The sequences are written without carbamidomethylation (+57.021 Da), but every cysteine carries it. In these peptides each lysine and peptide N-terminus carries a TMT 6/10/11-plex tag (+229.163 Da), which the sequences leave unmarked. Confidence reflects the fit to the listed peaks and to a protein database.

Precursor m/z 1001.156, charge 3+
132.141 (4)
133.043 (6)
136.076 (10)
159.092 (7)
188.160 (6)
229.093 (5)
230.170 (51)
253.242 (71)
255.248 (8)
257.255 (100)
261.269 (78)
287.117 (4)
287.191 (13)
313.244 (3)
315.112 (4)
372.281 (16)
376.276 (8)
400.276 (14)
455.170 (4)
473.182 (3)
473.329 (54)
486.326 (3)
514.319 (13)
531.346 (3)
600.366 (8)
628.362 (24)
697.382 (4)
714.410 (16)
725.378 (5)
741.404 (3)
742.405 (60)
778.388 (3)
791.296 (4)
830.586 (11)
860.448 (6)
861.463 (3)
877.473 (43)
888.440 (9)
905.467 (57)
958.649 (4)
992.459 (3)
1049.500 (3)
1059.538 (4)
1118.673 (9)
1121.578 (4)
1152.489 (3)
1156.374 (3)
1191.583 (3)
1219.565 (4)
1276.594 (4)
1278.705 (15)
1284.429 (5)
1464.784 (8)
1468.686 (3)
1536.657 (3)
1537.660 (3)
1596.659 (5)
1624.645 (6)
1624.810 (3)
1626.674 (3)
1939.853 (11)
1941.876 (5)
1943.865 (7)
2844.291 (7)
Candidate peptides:
- GINNNYPGCGTCWCCQKPK (confidence 0.99)
Modifications: only the fixed ones
Formula: C119[13C]12H204N33[15N]3O36S4
Share of listed intensity explained: 57%
Order taken from the database: P7-G8
Marked peaks:
b5	742.405
b6	905.467
y2	473.329
tag ion	230.170
a6	877.473
b4	628.362
a5	714.410
a2	372.281
y6	1278.705
b2	400.276
b1	287.191
b3	514.319
y3	830.586
imm Y	136.076
y5	1118.673
b6-NH3	888.440
a4	600.366
y7	1464.784
y1	376.276
imm W	159.092
imm C(cam)	133.043
b5-NH3	725.378
internal NN	229.093
b9	1219.565
internal PGC	315.112
b8	1059.538
y4	958.649
b10	1276.594
y8	1624.810
a3	486.326
b12	1537.660
a9	1191.583
internal PGCGT	473.182

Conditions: organism=Mytilus galloprovincialis. Sample conditions: run type: fraction series; material: gills; mixed conditions: control, solvent control (acetone) and TDCPP 10 µg/L at 7 and 28 days; extract: high pH reversed-phase peptide fraction; fraction: fraction 7. Digestion protease: trypsin. The measurements were made on LTQ Orbitrap Elite.